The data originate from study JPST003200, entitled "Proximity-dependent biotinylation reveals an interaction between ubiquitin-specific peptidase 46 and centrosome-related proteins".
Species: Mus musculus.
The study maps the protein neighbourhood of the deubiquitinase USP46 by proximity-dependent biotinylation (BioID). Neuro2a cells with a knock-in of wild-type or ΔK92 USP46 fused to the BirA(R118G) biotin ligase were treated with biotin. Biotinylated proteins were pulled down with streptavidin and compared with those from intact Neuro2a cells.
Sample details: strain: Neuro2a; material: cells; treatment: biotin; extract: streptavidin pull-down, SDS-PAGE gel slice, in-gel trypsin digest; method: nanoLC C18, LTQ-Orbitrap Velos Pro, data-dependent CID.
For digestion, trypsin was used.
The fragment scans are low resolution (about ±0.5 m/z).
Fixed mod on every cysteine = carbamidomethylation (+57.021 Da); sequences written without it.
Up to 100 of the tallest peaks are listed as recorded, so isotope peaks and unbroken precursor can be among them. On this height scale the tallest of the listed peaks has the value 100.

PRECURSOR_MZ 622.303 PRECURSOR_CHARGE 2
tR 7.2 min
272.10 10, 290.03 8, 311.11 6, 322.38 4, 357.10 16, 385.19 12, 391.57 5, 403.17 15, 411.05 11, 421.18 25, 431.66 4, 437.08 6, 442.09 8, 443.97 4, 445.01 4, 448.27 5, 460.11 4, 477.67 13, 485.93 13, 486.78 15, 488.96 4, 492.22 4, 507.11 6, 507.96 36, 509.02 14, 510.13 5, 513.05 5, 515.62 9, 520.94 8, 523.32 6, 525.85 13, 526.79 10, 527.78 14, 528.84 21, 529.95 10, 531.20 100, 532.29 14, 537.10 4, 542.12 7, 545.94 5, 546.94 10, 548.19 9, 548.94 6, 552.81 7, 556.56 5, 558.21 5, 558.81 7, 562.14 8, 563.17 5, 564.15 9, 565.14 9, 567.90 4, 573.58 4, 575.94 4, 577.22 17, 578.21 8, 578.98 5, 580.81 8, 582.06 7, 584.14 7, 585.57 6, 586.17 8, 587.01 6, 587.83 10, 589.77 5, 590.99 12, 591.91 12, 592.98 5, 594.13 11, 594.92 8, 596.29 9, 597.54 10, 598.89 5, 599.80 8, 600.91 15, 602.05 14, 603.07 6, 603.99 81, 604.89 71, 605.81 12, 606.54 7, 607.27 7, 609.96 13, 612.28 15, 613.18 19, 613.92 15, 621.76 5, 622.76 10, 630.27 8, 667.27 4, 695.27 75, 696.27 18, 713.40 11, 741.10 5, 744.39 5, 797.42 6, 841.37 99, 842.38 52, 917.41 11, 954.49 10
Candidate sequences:
- ECIPNVPADTK | confident
Calculated mass: 1242.5914 Da
Share of listed intensity explained: 35%
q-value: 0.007
Residues whose order the peaks leave open: E1-C2, P7-K11
Explained peaks: 272.10 b2-H2O, 290.03 b2, 385.19 b3-H2O, 403.17 b3, 421.18 y8++, 477.67 y9++, 531.20 y5, 532.29 y5 isotope, 612.28 y6-H2O, 630.27 y6, 695.27 b6-H2O, 713.40 b6, 744.39 y7, 841.37 y8, 842.38 y8 isotope, 954.49 y9